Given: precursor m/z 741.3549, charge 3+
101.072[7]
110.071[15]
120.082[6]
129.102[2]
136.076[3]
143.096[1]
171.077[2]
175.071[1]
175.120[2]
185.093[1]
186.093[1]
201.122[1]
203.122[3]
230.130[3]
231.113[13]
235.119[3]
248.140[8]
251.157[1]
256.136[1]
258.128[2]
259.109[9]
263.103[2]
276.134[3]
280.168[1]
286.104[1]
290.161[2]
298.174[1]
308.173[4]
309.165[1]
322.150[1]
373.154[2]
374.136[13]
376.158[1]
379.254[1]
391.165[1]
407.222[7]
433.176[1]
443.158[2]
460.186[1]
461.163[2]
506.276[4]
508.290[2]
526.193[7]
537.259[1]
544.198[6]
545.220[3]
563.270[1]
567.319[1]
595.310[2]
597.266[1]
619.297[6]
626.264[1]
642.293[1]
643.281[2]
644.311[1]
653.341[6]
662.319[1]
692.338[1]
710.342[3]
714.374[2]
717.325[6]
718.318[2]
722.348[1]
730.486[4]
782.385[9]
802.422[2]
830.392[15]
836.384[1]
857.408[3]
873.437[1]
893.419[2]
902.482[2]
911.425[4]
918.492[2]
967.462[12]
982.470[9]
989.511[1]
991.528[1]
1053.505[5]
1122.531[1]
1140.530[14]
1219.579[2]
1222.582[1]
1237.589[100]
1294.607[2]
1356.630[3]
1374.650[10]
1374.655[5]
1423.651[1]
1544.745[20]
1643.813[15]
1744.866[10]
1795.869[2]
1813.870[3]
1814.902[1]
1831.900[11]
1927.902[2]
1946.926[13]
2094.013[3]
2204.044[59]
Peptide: QFDSTVGIHPSAAEEFVTMR
Estimated confidence: very high, 99%
Formula: C97H148N26O32S
Error: -2.0 ppm
Observed mass: 2221.043 Da
Residues whose order the peaks leave open: G7-I8, V17-M19
Assigned peaks: 101.072 [a1]; 110.071 [imm H]; 120.082 [imm F]; 175.120 [y1]; 185.093 [internal-PS]; 201.122 [internal-TV]; 235.119 [internal-HP]; 248.140 [a2]; 258.128 [b2-H2O]; 259.109 [b2-NH3]; 263.103 [internal-FD]; 276.134 [b2]; 308.173 [internal-GIH]; 322.150 [internal-HPS]; 373.154 [b3-H2O]; 374.136 [b3-NH3]; 391.165 [b3]; 460.186 [b4-H2O]; 461.163 [b4-NH3]; 506.276 [y4]; 619.297 [y11²⁺]; 653.341 [y5]; 717.325 [b7-H2O]; 782.385 [y6]; 830.392 [b8-H2O]; 893.419 [y7-H2O]; 911.425 [y7]; 967.462 [b9-H2O]; 982.470 [y8]; 1053.505 [y9]; 1122.531 [y10-H2O]; 1140.530 [y10]; 1219.579 [y11-H2O]; 1222.582 [b12-H2O]; 1237.589 [y11]; 1294.607 [b13-NH3]; 1356.630 [y12-H2O]; 1374.650 [y12]; 1423.651 [b14-NH3]; 1544.745 [y14]; 1643.813 [y15]; 1744.866 [y16]; 1813.870 [y17-H2O]; 1814.902 [y17-NH3]; 1831.900 [y17]; 1946.926 [y18]; 2094.013 [y19]

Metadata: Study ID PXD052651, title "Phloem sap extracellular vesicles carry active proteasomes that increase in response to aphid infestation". Sample organism: Cucumis melo var. momordica. Sample details: material: phloem sap extracellular vesicles. The digest was prepared with trypsin. Analysis was carried out on TripleTOF 5600.